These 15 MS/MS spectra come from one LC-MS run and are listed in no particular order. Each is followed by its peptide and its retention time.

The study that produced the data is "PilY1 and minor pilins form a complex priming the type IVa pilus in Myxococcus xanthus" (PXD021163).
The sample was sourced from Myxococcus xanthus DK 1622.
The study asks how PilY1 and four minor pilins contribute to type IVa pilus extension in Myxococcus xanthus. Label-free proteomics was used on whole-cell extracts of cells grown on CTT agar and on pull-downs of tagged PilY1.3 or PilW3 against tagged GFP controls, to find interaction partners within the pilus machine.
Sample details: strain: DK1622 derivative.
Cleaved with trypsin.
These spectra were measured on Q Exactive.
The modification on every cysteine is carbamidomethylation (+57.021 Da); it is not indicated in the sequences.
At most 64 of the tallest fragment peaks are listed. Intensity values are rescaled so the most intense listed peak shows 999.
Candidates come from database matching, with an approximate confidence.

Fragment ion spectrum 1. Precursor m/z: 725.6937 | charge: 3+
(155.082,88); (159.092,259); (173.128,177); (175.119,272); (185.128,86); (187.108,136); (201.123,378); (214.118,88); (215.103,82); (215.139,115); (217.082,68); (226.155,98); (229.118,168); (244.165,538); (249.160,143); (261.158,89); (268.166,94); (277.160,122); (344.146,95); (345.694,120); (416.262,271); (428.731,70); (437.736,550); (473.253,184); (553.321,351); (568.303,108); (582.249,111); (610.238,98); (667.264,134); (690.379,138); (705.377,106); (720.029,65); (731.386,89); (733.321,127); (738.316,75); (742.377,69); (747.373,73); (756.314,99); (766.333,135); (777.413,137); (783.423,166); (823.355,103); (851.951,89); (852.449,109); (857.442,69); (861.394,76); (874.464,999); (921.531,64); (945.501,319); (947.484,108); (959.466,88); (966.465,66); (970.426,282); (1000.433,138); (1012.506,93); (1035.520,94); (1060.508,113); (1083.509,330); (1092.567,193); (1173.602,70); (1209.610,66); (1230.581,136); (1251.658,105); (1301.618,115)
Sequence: DIDEHGVGFLFAPSHHGALR
Conf.: 99%
Ion assignments:
y1	175.119
internal-AL	185.128
a2	201.123
internal-GVG	214.118
b2	229.118
internal-FL	261.158
b3	344.146
y6 2+	345.694
y4	416.262
y8-H2O 2+	428.731
y8 2+	437.736
y9 2+	473.253
y5	553.321
b6	667.264
y6	690.379
y13 2+	705.377
b7	766.333
y7	777.413
y15 2+	783.423
b8	823.355
y16 2+	851.951
y16 2+ M+1	852.449
y8-NH3	857.442
y8	874.464
y9	945.501
b9	970.426
b10	1083.509
y10	1092.567
b11	1230.581
b12	1301.618
RT (min): 60.8

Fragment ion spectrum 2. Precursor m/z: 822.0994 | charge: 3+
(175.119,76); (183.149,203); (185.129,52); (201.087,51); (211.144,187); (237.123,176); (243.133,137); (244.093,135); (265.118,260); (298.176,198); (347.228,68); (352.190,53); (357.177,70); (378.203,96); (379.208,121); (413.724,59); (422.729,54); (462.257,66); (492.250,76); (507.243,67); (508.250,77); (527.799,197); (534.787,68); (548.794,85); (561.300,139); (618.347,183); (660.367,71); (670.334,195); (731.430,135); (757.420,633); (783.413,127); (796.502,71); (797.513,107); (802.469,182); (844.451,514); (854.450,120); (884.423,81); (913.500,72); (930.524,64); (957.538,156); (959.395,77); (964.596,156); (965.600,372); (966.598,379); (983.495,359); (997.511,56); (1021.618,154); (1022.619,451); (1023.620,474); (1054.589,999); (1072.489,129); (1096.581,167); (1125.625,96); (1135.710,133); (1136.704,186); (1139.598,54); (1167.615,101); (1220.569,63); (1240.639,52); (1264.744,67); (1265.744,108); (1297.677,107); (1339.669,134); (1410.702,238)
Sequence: VSGFAHALAELAGDAPLSPVGETVR
Conf.: 99%
Ion assignments:
y1	175.119
internal-PL-CO	183.149
internal-AL	185.129
internal-AE	201.087
internal-PL	211.144
internal-EL	243.133
internal-AGD	244.093
internal-PLS	298.176
internal-LAGD	357.177
y8-H2O 2+	413.724
y8 2+	422.729
b10 2+	492.250
y10 2+	527.799
b11 2+	548.794
y5	561.300
y6	660.367
b7	670.334
y7	757.420
b8	783.413
y8	844.451
b9	854.450
y9	957.538
b10	983.495
y10	1054.589
b11	1096.581
y11	1125.625
y23 2+	1139.598
b12	1167.615
y13	1297.677
b14	1339.669
b15	1410.702
Likely also present: TYLELGPAPILAGIGR (2+, m/z 820.97): b2 265.118, b3 378.203, b4 507.243, y8 796.502, y10 964.596, y11 1021.618
RT (min): 98.5

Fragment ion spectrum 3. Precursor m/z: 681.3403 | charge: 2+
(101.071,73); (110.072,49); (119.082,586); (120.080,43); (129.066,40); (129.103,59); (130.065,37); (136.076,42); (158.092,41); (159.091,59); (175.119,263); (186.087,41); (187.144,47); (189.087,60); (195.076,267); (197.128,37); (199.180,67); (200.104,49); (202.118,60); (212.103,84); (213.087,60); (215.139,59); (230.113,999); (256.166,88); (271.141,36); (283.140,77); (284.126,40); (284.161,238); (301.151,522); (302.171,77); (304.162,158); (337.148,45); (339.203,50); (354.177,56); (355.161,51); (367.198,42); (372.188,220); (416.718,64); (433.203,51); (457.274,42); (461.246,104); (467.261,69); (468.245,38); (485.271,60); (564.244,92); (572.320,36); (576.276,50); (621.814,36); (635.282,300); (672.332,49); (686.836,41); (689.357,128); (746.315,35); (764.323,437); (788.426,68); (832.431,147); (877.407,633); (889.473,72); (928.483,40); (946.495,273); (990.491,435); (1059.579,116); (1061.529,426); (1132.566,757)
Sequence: TQAALLEAMEER
Conf.: 99%
Ion assignments:
imm. Q	101.071
y1-NH3	158.092
y1	175.119
internal-QA	200.104
a2	202.118
b2-H2O	212.103
b2-NH3	213.087
b2	230.113
internal-AAL	256.166
internal-QAA	271.141
b3-H2O	283.140
b3-NH3	284.126
b3	301.151
y2	304.162
b4-H2O	354.177
b4-NH3	355.161
b4	372.188
y3	433.203
a5	457.274
b5-H2O	467.261
b5-NH3	468.245
b5	485.271
y4	564.244
y11-H2O 2+	621.814
y5	635.282
precursor-H2O 2+	672.332
y6-H2O	746.315
y6	764.323
y7	877.407
y8	990.491
y9	1061.529
y10	1132.566
RT (min): 61.1

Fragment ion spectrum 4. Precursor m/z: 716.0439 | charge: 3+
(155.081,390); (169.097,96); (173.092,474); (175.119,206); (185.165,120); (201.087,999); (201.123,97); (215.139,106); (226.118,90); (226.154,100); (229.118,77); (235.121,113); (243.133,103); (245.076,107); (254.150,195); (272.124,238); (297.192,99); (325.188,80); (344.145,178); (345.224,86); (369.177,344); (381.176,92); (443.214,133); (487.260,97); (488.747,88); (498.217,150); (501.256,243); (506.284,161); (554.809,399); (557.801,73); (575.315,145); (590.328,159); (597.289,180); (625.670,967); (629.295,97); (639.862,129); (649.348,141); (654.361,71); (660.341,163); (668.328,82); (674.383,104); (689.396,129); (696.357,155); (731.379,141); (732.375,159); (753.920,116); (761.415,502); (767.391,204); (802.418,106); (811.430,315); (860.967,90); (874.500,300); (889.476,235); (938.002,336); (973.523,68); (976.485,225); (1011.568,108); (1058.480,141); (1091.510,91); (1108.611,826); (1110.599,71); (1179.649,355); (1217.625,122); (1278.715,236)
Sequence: AEAPGVDEVVAPHLSVTEAVR
Conf.: 99%
Ion assignments:
internal-PG	155.081
internal-AP	169.097
a2	173.092
y1	175.119
b2	201.087
internal-LS	201.123
internal-APG	226.118
internal-EV	229.118
internal-PH	235.121
internal-DE	245.076
internal-PGV	254.150
b3	272.124
internal-APGV	325.188
internal-VDE	344.145
y3	345.224
b4	369.177
internal-VDEV	443.214
internal-PGVDE	498.217
y9 2+	506.284
y10 2+	554.809
y5	575.315
y11 2+	590.328
internal-PGVDEV	597.289
y18 3+	625.670
y12 2+	639.862
y19 3+	649.348
y6	674.383
y13 2+	689.396
y14 2+	753.920
y7	761.415
y15 2+	811.430
y16 2+	860.967
y8	874.500
y17 2+	889.476
y18 2+	938.002
y19 2+	973.523
y10	1108.611
y11	1179.649
y12	1278.715
RT (min): 64.4

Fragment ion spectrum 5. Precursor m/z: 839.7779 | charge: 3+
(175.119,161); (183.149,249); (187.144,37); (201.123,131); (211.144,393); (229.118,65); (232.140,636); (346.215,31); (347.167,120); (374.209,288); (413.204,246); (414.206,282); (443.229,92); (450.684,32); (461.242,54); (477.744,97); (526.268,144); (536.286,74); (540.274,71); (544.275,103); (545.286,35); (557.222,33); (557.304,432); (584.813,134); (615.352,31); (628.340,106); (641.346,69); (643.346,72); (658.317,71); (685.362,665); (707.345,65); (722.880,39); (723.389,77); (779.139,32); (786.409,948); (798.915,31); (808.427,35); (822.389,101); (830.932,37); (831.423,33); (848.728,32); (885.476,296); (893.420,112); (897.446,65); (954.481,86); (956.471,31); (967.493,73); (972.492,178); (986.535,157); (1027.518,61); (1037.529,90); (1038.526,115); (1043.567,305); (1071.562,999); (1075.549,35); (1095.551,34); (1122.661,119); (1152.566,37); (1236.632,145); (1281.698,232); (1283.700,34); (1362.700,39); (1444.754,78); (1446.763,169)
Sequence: MAGIRPTGSTVPLYSTVTGAPIDGR
Conf.: 99%
Ion assignments:
y1	175.119
internal-PL-CO	183.149
internal-TV	201.123
internal-PL	211.144
internal-ID	229.118
y2	232.140
y3	347.167
internal-PLY	374.209
y4-NH3	443.229
internal-PLYS	461.242
b10-H2O 2+	477.744
b11 2+	536.286
y5-NH3	540.274
y5	557.304
b12 2+	584.813
y6	628.340
b13 2+	641.346
y7	685.362
b14 2+	722.880
y8	786.409
y9	885.476
b10-H2O	954.481
b10	972.492
y10	986.535
a11	1043.567
b11	1071.562
y12	1236.632
b13	1281.698
b14	1444.754
y14	1446.763
RT (min): 67.5

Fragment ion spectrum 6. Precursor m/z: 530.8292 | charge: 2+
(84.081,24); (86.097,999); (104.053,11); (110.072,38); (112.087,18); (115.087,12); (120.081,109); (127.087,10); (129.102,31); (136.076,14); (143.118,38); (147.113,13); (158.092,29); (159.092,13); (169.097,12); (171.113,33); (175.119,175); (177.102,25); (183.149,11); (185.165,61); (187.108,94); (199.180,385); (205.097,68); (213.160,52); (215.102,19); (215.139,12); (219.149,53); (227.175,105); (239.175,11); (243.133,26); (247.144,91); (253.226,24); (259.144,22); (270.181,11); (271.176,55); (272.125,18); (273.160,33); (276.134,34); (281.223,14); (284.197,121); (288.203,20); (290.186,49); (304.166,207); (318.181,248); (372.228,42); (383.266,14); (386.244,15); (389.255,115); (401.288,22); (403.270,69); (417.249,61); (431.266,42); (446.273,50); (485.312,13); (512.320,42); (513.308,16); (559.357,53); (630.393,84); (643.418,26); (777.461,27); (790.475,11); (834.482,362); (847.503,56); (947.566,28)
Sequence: LIGFALGTLR
Conf.: 99%
Ion assignments:
imm. L/I	86.097
imm. R-NH3	112.087
imm. F	120.081
internal-IG-CO	143.118
y1-NH3	158.092
internal-IG	171.113
y1	175.119
internal-GF-CO	177.102
a2	199.180
internal-GF	205.097
internal-TL	215.139
b2	227.175
y2-NH3	271.176
internal-GFA	276.134
b3	284.197
y2	288.203
internal-IGF	318.181
y3-NH3	372.228
y3	389.255
a4	403.270
b4	431.266
y4	446.273
y5	559.357
y6	630.393
y7	777.461
y8	834.482
y9	947.566
RT (min): 80.9

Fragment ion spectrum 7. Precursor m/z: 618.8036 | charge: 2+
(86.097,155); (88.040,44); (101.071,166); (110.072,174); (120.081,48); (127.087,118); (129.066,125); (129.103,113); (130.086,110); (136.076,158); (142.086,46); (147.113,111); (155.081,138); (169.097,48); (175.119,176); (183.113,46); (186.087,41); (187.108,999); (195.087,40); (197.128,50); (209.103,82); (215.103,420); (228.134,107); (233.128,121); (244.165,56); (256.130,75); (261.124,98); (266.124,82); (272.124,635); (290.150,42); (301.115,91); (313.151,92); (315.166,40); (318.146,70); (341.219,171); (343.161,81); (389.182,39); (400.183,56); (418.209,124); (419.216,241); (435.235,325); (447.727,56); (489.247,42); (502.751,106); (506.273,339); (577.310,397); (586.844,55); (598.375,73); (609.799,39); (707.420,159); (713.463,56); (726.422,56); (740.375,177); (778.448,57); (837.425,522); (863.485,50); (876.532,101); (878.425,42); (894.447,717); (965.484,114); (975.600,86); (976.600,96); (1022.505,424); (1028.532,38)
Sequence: DVGAGPYAAPYR
Conf.: 99%
Ion assignments:
a1	88.040
internal-GP-CO	127.087
imm. Y	136.076
internal-GP	155.081
internal-AP	169.097
y1	175.119
internal-GAG	186.087
a2	187.108
b2	215.103
internal-PY-CO	233.128
internal-PY	261.124
b3	272.124
a4	315.166
internal-GPY	318.146
b4	343.161
internal-AGPY	389.182
b5	400.183
y3-NH3	418.209
y7 2+	419.216
y3	435.235
y8 2+	447.727
y4-NH3	489.247
y4	506.273
y5	577.310
precursor-H2O 2+	609.799
y6	740.375
y7	837.425
y8	894.447
y9	965.484
y10	1022.505
Likely also present: GAVAGHNNGVVYIRPSIK (3+, m/z 618.01): b2 129.066, y1 147.113, b3 228.134, y6 713.463, y7 876.532, y8 975.600
RT (min): 36.3

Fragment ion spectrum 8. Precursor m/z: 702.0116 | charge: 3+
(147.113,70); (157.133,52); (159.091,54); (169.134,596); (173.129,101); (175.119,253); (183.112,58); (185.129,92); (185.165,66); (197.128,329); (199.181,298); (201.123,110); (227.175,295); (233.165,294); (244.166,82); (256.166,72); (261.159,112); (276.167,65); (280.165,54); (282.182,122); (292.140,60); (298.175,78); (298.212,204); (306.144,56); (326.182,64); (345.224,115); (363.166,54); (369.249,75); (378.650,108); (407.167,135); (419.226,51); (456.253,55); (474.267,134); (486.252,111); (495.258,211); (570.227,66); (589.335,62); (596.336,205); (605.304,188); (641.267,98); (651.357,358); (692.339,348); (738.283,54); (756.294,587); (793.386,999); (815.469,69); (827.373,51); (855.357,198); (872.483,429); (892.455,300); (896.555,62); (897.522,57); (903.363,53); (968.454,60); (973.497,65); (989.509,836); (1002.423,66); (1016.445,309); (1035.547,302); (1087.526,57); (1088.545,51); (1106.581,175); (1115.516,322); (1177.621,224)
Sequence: LFPGHDYADVPVTSMEAVR
Conf.: 99%
Ion assignments:
internal-VP-CO	169.134
internal-VT-CO	173.129
y1	175.119
internal-VT-H2O	183.112
internal-VP	197.128
internal-VT	201.123
a2	233.165
b2	261.159
internal-PVT-H2O	280.165
internal-PGH	292.140
internal-PVT	298.175
y3	345.224
internal-PGHD	407.167
y4-H2O	456.253
y4	474.267
y9-H2O 2+	486.252
y9 2+	495.258
internal-PGHDY	570.227
y5	605.304
internal-PGHDYA	641.267
y6	692.339
y7	793.386
y8	892.455
y9	989.509
b9	1016.445
a10	1087.526
b10	1115.516
RT (min): 65.9

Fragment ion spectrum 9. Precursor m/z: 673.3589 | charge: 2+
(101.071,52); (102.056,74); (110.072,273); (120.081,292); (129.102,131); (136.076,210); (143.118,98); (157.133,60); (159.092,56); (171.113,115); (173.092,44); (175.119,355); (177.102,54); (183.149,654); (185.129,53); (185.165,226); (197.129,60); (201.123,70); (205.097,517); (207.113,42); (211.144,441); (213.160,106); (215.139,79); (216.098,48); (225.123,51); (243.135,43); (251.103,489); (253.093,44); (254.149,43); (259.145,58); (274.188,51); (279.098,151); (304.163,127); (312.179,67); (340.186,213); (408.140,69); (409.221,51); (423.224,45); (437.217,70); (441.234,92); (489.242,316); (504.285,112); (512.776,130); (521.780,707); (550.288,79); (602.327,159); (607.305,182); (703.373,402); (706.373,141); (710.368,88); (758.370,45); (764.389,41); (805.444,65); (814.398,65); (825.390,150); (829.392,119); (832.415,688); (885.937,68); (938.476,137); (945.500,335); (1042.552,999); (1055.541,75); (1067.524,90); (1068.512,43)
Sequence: FGVPLETLGQER
Conf.: 99%
Ion assignments:
imm. Q	101.071
imm. E	102.056
imm. F	120.081
internal-LG-CO	143.118
internal-LG	171.113
y1	175.119
a2	177.102
internal-PL-CO	183.149
internal-VP	197.129
b2	205.097
internal-PL	211.144
internal-TL	215.139
internal-LE-H2O	225.123
internal-LE	243.135
internal-GVP	254.149
b3	304.163
internal-PLE	340.186
internal-PLET	441.234
y4	489.242
y9-H2O 2+	512.776
y9 2+	521.780
y5	602.327
y6	703.373
y7-H2O	814.398
y7	832.415
y8	945.500
b10	1042.552
RT (min): 67.0

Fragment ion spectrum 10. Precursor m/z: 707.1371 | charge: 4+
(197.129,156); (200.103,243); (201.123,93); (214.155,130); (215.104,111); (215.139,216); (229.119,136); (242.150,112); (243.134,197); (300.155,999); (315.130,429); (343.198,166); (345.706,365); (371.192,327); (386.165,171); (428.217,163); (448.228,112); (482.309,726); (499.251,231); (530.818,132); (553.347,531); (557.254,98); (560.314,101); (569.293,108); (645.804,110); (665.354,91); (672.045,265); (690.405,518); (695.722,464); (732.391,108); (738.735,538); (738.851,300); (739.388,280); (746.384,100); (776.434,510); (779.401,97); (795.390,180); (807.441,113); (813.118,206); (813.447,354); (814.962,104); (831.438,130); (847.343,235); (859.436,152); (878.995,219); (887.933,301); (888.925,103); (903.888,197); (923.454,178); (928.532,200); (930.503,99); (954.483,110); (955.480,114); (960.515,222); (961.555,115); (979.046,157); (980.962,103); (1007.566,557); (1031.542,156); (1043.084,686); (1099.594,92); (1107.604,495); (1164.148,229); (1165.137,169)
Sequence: ALDAQLEAGTVQSRPLDVSALHAPLPR
Conf.: 99%
Ion assignments:
internal-AQ	200.103
internal-TV	201.123
internal-QL-CO	214.155
internal-DV	215.104
internal-LE-CO	215.139
internal-LD	229.119
internal-QL	242.150
internal-LE	243.134
b3	300.155
internal-DAQ	315.130
a4	343.198
y6 2+	345.706
b4	371.192
internal-LDAQ	428.217
y4	482.309
b5	499.251
y10 2+	530.818
y5	553.347
y19 3+	672.045
y6	690.405
y20 3+	695.722
y21 3+	738.735
y22 3+	776.434
b8-NH3	795.390
y15 2+	814.962
y16 2+	878.995
y17 2+	928.532
y9	961.555
y18 2+	979.046
y19 2+	1007.566
y20 2+	1043.084
y21 2+	1107.604
y22 2+	1164.148
RT (min): 71.5

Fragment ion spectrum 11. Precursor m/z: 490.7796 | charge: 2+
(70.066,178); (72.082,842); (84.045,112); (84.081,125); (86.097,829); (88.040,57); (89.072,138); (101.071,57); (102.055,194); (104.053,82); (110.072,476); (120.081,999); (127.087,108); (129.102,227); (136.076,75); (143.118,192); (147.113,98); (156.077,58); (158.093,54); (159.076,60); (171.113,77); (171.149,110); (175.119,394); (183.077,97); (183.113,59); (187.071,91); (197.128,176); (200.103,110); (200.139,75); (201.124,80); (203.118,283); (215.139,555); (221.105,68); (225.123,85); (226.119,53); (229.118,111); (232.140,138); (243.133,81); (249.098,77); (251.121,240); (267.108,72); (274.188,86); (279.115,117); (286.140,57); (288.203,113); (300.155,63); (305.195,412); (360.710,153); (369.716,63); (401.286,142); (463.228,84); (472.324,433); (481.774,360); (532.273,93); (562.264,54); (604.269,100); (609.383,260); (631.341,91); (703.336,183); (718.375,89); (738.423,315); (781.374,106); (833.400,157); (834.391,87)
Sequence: EIEHAILR
Conf.: 99%
Ion assignments:
imm. E-H2O	84.045
imm. L/I	86.097
a1	102.055
imm. H	110.072
y1-NH3	158.093
y1	175.119
a2	215.139
b2-H2O	225.123
b2	243.133
internal-EH-H2O	249.098
internal-EH	267.108
y2	288.203
y5 2+	305.195
y6-H2O 2+	360.710
y6 2+	369.716
y3	401.286
y4	472.324
precursor-H2O 2+	481.774
b5-H2O	562.264
y5	609.383
y6	738.423
RT (min): 24.1

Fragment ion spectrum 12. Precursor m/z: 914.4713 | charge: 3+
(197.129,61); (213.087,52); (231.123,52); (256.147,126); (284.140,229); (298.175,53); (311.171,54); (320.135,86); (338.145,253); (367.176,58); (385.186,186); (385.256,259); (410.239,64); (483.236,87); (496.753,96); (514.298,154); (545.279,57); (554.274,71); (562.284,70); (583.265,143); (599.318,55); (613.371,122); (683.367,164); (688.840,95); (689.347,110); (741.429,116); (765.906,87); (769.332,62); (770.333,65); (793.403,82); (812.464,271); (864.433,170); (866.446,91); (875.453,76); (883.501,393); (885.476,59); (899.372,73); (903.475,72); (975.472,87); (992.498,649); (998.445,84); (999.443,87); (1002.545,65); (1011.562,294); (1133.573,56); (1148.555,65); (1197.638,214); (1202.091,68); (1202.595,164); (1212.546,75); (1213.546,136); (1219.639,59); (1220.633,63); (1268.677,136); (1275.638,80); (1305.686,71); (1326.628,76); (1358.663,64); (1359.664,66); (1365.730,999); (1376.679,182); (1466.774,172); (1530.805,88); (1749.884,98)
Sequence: KHAMDPLAQPWTPAWQAAQVEPLR
Conf.: 99%
Ion assignments:
internal-DP	213.087
internal-PW	284.140
internal-PWT-H2O	367.176
internal-PWT	385.186
y3	385.256
internal-PLAQ	410.239
internal-AQPW	483.236
b9 2+	496.753
y4	514.298
b10 2+	545.279
internal-PAWQA	554.274
b5	583.265
y10 2+	599.318
y5	613.371
y12 2+	683.367
b12 2+	688.840
b12 2+ M+1	689.347
y6	741.429
b7	793.403
y7	812.464
b8	864.433
y15-H2O 2+	866.446
y15 2+	875.453
y8	883.501
b9-NH3	975.472
b9	992.498
y9	1011.562
y10	1197.638
y11	1268.677
b11	1275.638
b12-H2O	1358.663
b12-NH3	1359.664
y12	1365.730
b12	1376.679
y13	1466.774
RT (min): 79.7

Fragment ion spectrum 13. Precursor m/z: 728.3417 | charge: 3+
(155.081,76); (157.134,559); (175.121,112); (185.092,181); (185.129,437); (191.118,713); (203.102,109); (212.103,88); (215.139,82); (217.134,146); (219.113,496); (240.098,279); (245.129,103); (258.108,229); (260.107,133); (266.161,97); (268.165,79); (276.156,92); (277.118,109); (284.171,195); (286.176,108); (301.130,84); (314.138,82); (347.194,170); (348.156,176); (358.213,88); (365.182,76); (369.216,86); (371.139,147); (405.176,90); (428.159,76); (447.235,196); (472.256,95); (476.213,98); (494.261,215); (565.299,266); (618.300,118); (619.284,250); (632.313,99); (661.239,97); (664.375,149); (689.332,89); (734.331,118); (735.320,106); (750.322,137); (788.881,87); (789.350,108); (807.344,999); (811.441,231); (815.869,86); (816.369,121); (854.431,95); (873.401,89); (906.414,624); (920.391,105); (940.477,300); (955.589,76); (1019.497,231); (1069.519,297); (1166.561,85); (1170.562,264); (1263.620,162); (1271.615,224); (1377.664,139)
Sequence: AFEQMGAAGGPFLVGMGDYHK
Conf.: 99%
Ion assignments:
internal-GP	155.081
a2	191.118
internal-GGP	212.103
internal-PF-CO	217.134
b2	219.113
internal-EQ-H2O	240.098
internal-PF	245.129
internal-EQ	258.108
internal-QM	260.107
y2-H2O	266.161
internal-FE	277.118
y2	284.171
internal-YH	301.130
b3	348.156
internal-PFL	358.213
internal-FEQ	405.176
y3	447.235
b4	476.213
y5	619.284
y11 2+	632.313
y13 2+	689.332
b7	735.320
y6	750.322
y16 2+	788.881
y7	807.344
y8	906.414
b10	920.391
y9	1019.497
y10	1166.561
y11	1263.620
y13	1377.664
Likely also present: ALTTEEFVAFAEK (2+, m/z 728.37): b2 185.129, y2 276.156, b3 286.176, y3 347.194, y4 494.261, y5 565.299, y8 940.477, y9 1069.519, y10 1170.562, y11 1271.615
RT (min): 75.4

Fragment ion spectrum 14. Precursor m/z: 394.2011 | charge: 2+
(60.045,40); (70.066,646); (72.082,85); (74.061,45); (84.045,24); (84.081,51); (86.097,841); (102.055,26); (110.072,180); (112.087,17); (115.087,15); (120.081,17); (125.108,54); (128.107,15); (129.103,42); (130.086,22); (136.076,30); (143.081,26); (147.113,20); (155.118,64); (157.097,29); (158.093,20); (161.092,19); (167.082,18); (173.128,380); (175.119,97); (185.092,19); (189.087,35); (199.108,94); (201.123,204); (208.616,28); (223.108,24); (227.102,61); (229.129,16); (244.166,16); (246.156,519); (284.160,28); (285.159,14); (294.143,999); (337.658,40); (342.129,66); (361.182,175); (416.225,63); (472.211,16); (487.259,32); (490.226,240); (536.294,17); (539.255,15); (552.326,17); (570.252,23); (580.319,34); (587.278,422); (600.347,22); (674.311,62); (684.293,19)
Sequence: LSPEDAR
Conf.: 99%
Ion assignments:
imm. S	60.045
imm. P	70.066
imm. E-H2O	84.045
imm. L/I	86.097
imm. E	102.055
imm. R-NH3	112.087
internal-SP-CO	157.097
y1-NH3	158.093
internal-SP-H2O	167.082
a2	173.128
y1	175.119
internal-SP	185.092
internal-PE-CO	199.108
b2	201.123
internal-PE	227.102
y2-NH3	229.129
y2	246.156
y5 2+	294.143
y6 2+	337.658
internal-PED	342.129
y3	361.182
y4-H2O	472.211
y4	490.226
y5-NH3	570.252
y5	587.278
y6	674.311
RT (min): 11.5

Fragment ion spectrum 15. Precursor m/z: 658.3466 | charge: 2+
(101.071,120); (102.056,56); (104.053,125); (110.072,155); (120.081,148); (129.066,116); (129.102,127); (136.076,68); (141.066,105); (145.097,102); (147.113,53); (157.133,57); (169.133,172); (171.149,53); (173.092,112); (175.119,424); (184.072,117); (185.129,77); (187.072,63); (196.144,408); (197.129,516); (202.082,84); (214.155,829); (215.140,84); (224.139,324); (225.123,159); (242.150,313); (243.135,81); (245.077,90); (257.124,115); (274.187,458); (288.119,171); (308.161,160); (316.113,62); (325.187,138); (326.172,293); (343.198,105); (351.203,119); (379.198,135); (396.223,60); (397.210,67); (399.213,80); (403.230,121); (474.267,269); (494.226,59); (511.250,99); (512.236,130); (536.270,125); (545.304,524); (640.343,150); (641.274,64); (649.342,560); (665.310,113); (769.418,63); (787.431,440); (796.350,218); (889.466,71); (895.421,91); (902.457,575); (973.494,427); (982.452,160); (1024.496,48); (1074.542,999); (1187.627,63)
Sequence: QLTADELAAEVR
Conf.: 99%
Ion assignments:
a1	101.071
imm. E	102.056
internal-TA-CO	145.097
internal-LA-CO	157.133
internal-TA	173.092
y1	175.119
internal-LA	185.129
internal-AD	187.072
internal-LT-H2O	197.129
a2	214.155
internal-LT	215.140
b2-H2O	224.139
b2-NH3	225.123
b2	242.150
internal-EL	243.135
internal-DE	245.077
y2	274.187
internal-TAD	288.119
internal-ADE	316.113
b3-H2O	325.187
b3-NH3	326.172
b3	343.198
b4-H2O	396.223
b4-NH3	397.210
y3	403.230
y4	474.267
b5-H2O	511.250
b5-NH3	512.236
y5	545.304
b6-NH3	641.274
precursor-H2O 2+	649.342
y7-H2O	769.418
y7	787.431
y8	902.457
y9	973.494
b10-H2O	1024.496
y10	1074.542
y11	1187.627
RT (min): 54.5